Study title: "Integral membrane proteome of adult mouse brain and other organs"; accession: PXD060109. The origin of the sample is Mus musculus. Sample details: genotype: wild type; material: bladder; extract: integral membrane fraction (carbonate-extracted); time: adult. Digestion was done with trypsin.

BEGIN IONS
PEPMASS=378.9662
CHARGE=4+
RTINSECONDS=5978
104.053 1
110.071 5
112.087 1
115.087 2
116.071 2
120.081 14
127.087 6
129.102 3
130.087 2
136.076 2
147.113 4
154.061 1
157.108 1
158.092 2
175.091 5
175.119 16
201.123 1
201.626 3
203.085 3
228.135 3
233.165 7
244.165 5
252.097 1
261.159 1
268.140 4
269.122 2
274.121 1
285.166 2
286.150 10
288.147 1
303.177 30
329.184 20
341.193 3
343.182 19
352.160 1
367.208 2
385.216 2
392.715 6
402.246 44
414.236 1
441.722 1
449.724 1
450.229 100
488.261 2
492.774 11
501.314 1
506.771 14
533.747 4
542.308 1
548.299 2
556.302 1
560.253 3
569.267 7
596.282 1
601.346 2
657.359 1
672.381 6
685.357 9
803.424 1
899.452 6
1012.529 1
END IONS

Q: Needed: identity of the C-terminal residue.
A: R = arginine.

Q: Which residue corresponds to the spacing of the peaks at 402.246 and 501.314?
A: It works out to 99.068, which fits valine (V) (residue mass 99.068).

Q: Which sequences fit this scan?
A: FRFPHVDLVVQR - 0.99

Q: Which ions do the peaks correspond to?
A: 450.229 -> b7^2; 402.246 -> y3; 303.177 -> y2; 343.182 -> b5^2; 175.119 -> y1; 506.771 -> b8^2; 120.081 -> Imm-F; 286.150 -> y2-NH3; 685.357 -> b5; 899.452 -> b7; 392.715 -> b6^2; 110.071 -> Imm-H; 201.626 -> y3^2; 228.135 -> internal-VQ; 285.166 -> y2-H2O; 158.092 -> y1-NH3; 548.299 -> b4; 385.216 -> y3-NH3; 556.302 -> b9^2; 1012.529 -> b8; 352.160 -> internal-HVD; 501.314 -> y4; 657.359 -> a5; 112.087 -> Imm-R-NH3; 157.108 -> y1-H2O

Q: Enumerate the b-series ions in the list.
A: b4, b5, b6, b7, b8 and b9.

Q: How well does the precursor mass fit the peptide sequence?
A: Compared with the calculated m/z (378.9663), the error amounts to -0.3 ppm.